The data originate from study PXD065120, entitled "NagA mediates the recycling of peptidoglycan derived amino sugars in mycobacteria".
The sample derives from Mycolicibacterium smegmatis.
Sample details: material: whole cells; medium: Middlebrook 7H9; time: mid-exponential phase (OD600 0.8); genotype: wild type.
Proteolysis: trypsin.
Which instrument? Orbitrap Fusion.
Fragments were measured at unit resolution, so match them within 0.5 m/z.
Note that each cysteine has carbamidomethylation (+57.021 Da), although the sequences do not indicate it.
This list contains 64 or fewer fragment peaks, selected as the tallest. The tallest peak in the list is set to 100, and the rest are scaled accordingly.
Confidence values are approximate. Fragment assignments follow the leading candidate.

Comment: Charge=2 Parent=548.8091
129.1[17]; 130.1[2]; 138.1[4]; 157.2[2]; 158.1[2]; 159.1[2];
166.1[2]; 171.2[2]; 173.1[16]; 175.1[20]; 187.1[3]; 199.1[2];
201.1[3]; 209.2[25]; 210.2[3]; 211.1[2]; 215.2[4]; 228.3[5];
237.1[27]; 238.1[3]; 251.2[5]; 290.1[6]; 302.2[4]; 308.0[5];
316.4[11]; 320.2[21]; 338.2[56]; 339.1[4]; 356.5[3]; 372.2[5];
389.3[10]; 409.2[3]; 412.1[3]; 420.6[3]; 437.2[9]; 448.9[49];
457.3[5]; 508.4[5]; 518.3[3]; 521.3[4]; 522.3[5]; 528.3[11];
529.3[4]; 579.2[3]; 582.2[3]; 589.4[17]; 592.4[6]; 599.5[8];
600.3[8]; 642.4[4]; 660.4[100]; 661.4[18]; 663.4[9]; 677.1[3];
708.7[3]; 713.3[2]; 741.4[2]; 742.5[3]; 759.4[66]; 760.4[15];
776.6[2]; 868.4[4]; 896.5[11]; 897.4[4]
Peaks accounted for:
y1 +R	175.1
y3 +TL	389.3
y4 +E	518.3
y5 +A	589.4
y6 +A	660.4
y7 +V	759.4
y8 +H	896.5
y8++	448.9
b2 +SL	201.1
b3 +H	338.2
b4 +V	437.2
b5 +A	508.4
b6 +A	579.2
y1-NH3	158.1
y3-NH3	372.2
y6-H2O	642.4
y7-H2O	741.4
y7-NH3	742.5
b3-H2O	320.2
a2	173.1
a4	409.2
y6 isotope	661.4
y7 isotope	760.4
y8 isotope	897.4
Likeliest peptide: SLHVAAETLR (prob. 0.99)
Mods: none
Formula: C47H81N15O15
Calculated monoisotopic mass: 1095.6037 Da
Precursor mass error: -0.0 ppm
From protein: HAD-superfamily hydrolase, subfamily IIA (MSMEI_3664, I7GAE4)
Protein positions: 256-265
Taxon: Mycolicibacterium smegmatis
Measured neutral mass: 1095.604 Da